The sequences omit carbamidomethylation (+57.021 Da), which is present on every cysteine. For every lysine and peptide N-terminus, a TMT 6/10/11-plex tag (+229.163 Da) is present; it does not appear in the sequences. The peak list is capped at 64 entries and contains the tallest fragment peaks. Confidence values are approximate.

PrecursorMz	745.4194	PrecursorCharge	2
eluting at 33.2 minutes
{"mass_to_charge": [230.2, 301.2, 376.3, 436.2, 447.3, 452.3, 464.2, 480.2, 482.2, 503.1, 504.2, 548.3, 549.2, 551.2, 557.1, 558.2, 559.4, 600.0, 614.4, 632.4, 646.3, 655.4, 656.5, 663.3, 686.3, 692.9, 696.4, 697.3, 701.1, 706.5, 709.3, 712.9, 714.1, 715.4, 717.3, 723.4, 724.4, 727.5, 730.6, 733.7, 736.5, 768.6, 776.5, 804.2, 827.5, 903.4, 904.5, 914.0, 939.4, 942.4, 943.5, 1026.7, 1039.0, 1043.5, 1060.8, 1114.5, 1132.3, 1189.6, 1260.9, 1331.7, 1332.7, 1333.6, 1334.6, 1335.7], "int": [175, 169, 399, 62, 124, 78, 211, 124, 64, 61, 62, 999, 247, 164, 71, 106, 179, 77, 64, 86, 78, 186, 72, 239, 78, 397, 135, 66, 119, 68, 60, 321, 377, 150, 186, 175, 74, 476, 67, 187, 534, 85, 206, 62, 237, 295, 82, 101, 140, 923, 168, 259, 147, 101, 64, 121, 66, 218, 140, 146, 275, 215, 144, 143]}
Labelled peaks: y1 +K at 376.3; y2 +A at 447.3; y3 +T at 548.3; y4 +D at 663.3; y5 +L at 776.5; y6 +Y at 939.4; y7 +S at 1026.7; y8 +Y at 1189.6; b1 +A at 301.2; b2 +Y at 464.2; b3 +S at 551.2; b5 +YL at 827.5; b6 +D at 942.4; b7 +T at 1043.5; b8 +A at 1114.5; y4-NH3 at 646.3; b4-H2O at 696.4; a2 at 436.2; a4 at 686.3; precursor-H2O^2+ at 736.5; y3 M+1 at 549.2; b6 M+1 at 943.5
Suggested sequence: AYSYLDTAK (99%)
Elemental formula: C63[13C]8H110N12[15N]2O20
Monoisotopic mass: 1488.8230 Da
Precursor mass error: +0.8 ppm
Explained intensity: 49%
Cleavages seen: 8 of 8
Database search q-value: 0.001
Species: Homo sapiens
Observed mass: 1488.824 Da
Peptide ends: one end was not made by the enzyme

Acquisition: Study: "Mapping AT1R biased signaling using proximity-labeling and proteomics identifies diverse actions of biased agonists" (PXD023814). Organism of origin: Homo sapiens. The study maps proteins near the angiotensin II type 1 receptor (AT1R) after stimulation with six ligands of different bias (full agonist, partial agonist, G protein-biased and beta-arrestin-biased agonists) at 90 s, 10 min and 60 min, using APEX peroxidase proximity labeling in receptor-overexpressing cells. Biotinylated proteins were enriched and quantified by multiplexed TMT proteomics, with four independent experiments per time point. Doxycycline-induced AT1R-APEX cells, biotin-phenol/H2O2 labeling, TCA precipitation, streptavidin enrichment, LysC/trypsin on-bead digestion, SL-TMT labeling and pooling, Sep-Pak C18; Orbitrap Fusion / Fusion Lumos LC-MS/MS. The protease here was trypsin. The spectra were recorded with CID fragmentation. MS2 resolution: low (0.5 m/z tolerance).